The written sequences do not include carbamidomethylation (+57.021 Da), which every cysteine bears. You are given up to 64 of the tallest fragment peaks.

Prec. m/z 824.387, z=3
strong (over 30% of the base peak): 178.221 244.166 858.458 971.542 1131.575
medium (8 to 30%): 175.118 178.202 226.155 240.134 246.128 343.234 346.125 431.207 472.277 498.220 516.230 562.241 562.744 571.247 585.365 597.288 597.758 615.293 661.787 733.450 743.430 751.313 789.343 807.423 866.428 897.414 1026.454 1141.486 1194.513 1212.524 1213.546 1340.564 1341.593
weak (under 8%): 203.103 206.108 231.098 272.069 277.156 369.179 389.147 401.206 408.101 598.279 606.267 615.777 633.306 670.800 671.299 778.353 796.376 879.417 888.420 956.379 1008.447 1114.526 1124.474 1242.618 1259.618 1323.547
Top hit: EKKCSYTEDAQCIDGTIEVPK
ID confidence: almost certain, 99%
Lower-ranked matches: n/a
Mods: only the fixed ones | Chemical formula: C103H167N27O39S2 | Explained intensity: 65% | Observed mass: 2470.139 Da | Order not shown by the fragments: E1-S5, G15-T16, P20-K21
Peak assignments:
203.10  TE-CO internal
226.16  y(2)-H2O
231.10  TE internal
240.13  b(2)-H2O
244.17  y(2)
343.23  y(3)
346.13  TED internal
389.15  CID internal
401.21  GTIE internal
472.28  y(4)
562.24  b(9)-H2O++
562.74  b(9)-H2O++ iso1
571.25  b(9)++
585.37  y(5)
597.76  b(10)-H2O++
615.29  b(5)-H2O
633.31  b(5)
661.79  b(11)-H2O++
670.80  b(11)++
671.30  b(11)++ iso1
743.43  y(7)
778.35  b(6)-H2O
796.38  b(6)
858.46  y(8)
897.41  b(7)
971.54  y(9)
1008.45  b(8)-H2O
1026.45  b(8)
1131.58  y(10)
1141.49  b(9)
1194.51  b(10)-H2O
1212.52  b(10)
1242.62  y(11)-NH3
1259.62  y(11)
1323.55  b(11)-NH3

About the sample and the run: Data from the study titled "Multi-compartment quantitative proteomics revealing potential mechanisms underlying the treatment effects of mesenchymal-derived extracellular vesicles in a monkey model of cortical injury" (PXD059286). Organism: Macaca mulatta. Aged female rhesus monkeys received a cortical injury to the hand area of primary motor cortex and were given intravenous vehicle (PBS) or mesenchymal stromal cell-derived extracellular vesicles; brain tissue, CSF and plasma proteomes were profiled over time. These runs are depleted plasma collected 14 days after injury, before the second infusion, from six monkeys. Conditions of this sample: material: depleted plasma; health: cortical injury of primary motor cortex; time: 14 days after injury (before second infusion). Protease for the digest: trypsin. Setup: Orbitrap Fusion Lumos, HCD.